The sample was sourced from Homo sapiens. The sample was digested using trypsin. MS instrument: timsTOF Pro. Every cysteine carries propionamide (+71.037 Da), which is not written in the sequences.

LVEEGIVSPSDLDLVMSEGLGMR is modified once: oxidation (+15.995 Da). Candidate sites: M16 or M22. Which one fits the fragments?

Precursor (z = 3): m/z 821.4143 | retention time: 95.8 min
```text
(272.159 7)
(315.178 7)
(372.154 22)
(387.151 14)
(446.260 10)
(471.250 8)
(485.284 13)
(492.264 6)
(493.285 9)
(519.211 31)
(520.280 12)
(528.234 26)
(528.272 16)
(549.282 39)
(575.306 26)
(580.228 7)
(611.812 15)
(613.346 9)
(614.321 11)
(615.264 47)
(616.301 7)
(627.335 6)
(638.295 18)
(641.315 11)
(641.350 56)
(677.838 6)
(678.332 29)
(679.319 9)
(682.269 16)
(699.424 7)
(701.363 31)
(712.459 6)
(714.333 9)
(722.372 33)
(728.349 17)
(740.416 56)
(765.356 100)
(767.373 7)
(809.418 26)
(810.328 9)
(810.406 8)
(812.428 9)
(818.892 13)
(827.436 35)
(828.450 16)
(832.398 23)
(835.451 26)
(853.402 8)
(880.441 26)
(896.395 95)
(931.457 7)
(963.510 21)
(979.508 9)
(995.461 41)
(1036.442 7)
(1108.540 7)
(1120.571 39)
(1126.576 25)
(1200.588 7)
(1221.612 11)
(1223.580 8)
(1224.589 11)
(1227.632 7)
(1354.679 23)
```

The ions y5 at 549.282, y6 at 678.332 and y7 at 765.356 fit M22 and not M16. The site turns out to be M22: LVEEGIVSPSDLDLVMSEGLGM[Oxidation]R.

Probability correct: 99%
Peak labels: 315.178 is y3-CH4SO, 387.151 is int. SPSD, 471.250 is b4, 485.284 is y5-CH4SO, 492.264 is y4, 528.234 is int. PSDLD, 528.272 is b5, 549.282 is y5, 641.315 is int. PSDLDL, 641.350 is b6, 678.332 is y6, 701.363 is y7-CH4SO, 740.416 is b7, 765.356 is y7, 827.436 is b8, 832.398 is y8-CH4SO, 853.402 is y16-NH3²⁺, 896.395 is y8, 995.461 is y9, 1108.540 is y10, 1126.576 is b11, 1223.580 is y11, 1224.589 is y11 isotope, 1354.679 is b13
Likely also present: AFYQQPDADIIGYVASEEAFVK (3+, m/z 821.07): 638.295 is b5, 722.372 is y6, 880.441 is y8, 979.508 is y9, 1036.442 is b9